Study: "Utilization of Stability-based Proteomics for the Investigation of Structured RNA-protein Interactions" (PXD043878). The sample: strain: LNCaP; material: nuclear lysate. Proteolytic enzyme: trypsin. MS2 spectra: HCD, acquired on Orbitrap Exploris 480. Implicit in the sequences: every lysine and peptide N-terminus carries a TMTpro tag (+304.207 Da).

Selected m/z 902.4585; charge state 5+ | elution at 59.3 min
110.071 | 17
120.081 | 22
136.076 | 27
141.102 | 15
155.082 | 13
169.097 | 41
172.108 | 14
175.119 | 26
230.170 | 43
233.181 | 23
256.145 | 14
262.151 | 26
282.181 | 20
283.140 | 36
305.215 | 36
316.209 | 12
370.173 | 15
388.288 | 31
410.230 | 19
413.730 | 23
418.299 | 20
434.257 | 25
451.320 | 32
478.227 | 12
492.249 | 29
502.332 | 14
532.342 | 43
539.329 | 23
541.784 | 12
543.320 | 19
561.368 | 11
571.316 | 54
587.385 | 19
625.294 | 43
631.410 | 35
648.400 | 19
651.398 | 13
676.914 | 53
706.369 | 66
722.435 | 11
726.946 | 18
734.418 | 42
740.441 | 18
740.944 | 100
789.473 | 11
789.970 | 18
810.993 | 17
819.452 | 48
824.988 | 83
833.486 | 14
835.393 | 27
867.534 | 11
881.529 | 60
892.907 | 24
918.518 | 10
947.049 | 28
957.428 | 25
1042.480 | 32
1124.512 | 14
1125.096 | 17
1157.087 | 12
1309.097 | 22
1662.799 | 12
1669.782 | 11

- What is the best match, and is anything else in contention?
  LNVCVSKQPAIMPGQSYGLEDGSCSYKDFSESR
Certainty: 99%

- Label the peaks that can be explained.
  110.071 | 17 unassigned
120.081 | 22 Imm-F
136.076 | 27 Imm-Y
141.102 | 15 int PA-CO
155.082 | 13 int PG
169.097 | 41 int PA
172.108 | 14 unassigned
175.119 | 26 y1
230.170 | 43 unassigned
233.181 | 23 unassigned
256.145 | 14 unassigned
262.151 | 26 y2
282.181 | 20 int PAI
283.140 | 36 int PGQ
305.215 | 36 tag ion
316.209 | 12 unassigned
370.173 | 15 int PGQS
388.288 | 31 unassigned
410.230 | 19 unassigned
413.730 | 23 unassigned
418.299 | 20 b1
434.257 | 25 unassigned
451.320 | 32 unassigned
478.227 | 12 y4
492.249 | 29 unassigned
502.332 | 14 unassigned
532.342 | 43 b2
539.329 | 23 unassigned
541.784 | 12 unassigned
543.320 | 19 unassigned
561.368 | 11 int KQ
571.316 | 54 unassigned
587.385 | 19 unassigned
625.294 | 43 y5
631.410 | 35 b3
648.400 | 19 int SKQ
651.398 | 13 unassigned
676.914 | 53 b7(2+)
706.369 | 66 unassigned
722.435 | 11 unassigned
726.946 | 18 unassigned
734.418 | 42 b4
740.441 | 18 unassigned
740.944 | 100 b8(2+)
789.473 | 11 b9(2+)
789.970 | 18 b9(2+) M+1
810.993 | 17 unassigned
819.452 | 48 unassigned
824.988 | 83 b10(2+)
833.486 | 14 b5
835.393 | 27 y12(2+)
867.534 | 11 unassigned
881.529 | 60 b11(2+)
892.907 | 24 y13(2+)
918.518 | 10 unassigned
947.049 | 28 b12(2+)
957.428 | 25 y14(2+)
1042.480 | 32 y16(2+)
1124.512 | 14 unassigned
1125.096 | 17 unassigned
1157.087 | 12 unassigned
1309.097 | 22 unassigned
1662.799 | 12 unassigned
1669.782 | 11 y12

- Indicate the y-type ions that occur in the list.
  y1, y2, y4, y5, y12, y13, y14 and y16.